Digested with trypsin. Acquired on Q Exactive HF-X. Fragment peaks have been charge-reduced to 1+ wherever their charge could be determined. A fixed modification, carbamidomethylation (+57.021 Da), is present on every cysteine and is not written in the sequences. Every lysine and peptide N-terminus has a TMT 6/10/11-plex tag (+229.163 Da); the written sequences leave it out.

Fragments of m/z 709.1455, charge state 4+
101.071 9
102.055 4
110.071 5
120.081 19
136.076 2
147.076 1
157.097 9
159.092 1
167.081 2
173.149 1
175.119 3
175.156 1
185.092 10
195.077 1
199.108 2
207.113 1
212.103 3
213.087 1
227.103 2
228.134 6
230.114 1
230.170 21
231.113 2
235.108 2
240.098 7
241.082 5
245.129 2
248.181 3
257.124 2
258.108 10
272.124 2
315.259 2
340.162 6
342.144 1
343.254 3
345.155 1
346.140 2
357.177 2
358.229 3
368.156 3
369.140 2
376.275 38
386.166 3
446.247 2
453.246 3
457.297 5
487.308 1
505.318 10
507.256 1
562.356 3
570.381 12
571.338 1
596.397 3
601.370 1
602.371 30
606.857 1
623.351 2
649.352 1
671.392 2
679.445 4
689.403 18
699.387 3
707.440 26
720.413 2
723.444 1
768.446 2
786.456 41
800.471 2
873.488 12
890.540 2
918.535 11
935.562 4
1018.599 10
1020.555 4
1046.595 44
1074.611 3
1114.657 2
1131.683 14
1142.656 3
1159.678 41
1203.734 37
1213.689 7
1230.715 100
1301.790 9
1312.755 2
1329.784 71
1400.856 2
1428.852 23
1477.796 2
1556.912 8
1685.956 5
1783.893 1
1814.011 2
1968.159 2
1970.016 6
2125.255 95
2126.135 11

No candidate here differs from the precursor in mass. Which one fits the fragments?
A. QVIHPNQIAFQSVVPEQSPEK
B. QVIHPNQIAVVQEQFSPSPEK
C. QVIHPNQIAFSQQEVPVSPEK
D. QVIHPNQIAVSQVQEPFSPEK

Candidate B. In terms of matched b and y ions, the counts are 12 for A, 20 for B, 12 for C and 13 for D.

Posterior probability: 0.99
Ions assigned: b9+ at 1230.715; b10+ at 1329.784; b7+ at 1046.595; b8+ at 1159.678; y5+ at 786.456; y1+ at 376.275; y3+ at 602.371; b4+ at 707.440; b11+ at 1428.852; tag ion at 230.170; imm(F) at 120.081; y4+ at 689.403; a8+ at 1131.683; b3+ at 570.381; y6+ at 873.488; b6+ at 918.535; a7+ at 1018.599; internal-SP at 185.092; internal-QE at 258.108; y2+ at 505.318; a10+ at 1301.790; imm(Q) at 101.071; internal-SP-CO at 157.097; b12+ at 1556.912; b9-NH3+ at 1213.689; internal-QE-H2O at 240.098; internal-PNQ at 340.162; internal-VQ at 228.134; b13+ at 1685.956; b2+ at 457.297; imm(H) at 110.071; imm(E) at 102.055; a4+ at 679.445; y7+ at 1020.555; internal-PN at 212.103; internal-QEQ at 386.166; b8-NH3+ at 1142.656; b1+ at 358.229; internal-QEQ-H2O at 368.156; internal-PNQI at 453.246; y4-H2O+ at 671.392; b10-NH3+ at 1312.755; a11+ at 1400.856; y5-H2O+ at 768.446; internal-FS at 235.108; internal-PNQIAV at 623.351; internal-SP-H2O at 167.081; internal-PE-CO at 199.108; internal-VQE at 357.177; internal-SPS at 272.124; internal-PE at 227.103; b14+ at 1814.011; a6+ at 890.540; y2-H2O+ at 487.308; internal-FS-CO at 207.113; internal-QE-CO at 230.114; b8-H2O++ at 571.338; b9-H2O++ at 606.857